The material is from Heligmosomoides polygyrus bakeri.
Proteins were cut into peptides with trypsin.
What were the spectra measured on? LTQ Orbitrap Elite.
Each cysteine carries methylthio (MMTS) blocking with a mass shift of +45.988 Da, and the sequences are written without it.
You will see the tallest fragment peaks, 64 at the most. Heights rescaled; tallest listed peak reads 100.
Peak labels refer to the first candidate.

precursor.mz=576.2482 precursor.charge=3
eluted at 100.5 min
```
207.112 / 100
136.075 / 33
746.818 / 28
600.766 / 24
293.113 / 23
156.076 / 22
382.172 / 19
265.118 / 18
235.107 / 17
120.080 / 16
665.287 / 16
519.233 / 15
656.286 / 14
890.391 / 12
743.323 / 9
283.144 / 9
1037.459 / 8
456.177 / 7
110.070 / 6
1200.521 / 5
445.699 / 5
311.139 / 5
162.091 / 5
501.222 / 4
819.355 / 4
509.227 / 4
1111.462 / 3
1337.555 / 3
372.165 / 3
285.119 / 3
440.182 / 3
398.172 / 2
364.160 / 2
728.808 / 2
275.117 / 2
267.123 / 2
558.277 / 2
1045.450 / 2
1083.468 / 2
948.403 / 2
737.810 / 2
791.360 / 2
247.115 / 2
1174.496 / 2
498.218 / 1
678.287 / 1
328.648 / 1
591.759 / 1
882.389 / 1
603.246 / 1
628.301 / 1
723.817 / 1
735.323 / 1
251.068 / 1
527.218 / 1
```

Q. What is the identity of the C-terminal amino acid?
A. That is histidine (H).

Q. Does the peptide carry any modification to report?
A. No modification to report.

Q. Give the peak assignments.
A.
y1: 156.076
y2: 285.119
y3: 382.172
y4: 519.233
y5: 656.286
y5++: 328.648
y6: 743.323
y6++: 372.165
y7: 890.391
y7++: 445.699
y8: 1037.459
y9: 1200.521
y9++: 600.766
y10++: 665.287
y11++: 746.818
y11+++: 498.218
b2: 235.107
b3: 398.172
b4: 527.218
y3-H2O: 364.160
y4-H2O: 501.222
y9-H2O++: 591.759
y11-H2O++: 737.810
a2: 207.112
int(YE-CO): 265.118
int(FY-CO): 283.144
int(YE): 293.113
int(FY): 311.139
int(FYE): 440.182
int(YEY): 456.177
int(FSHH): 509.227
int(FYEY): 603.246
immonium H: 110.070
immonium F: 120.080
immonium Y: 136.075

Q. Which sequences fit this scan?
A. SFYEYFFSHHPEH (99%)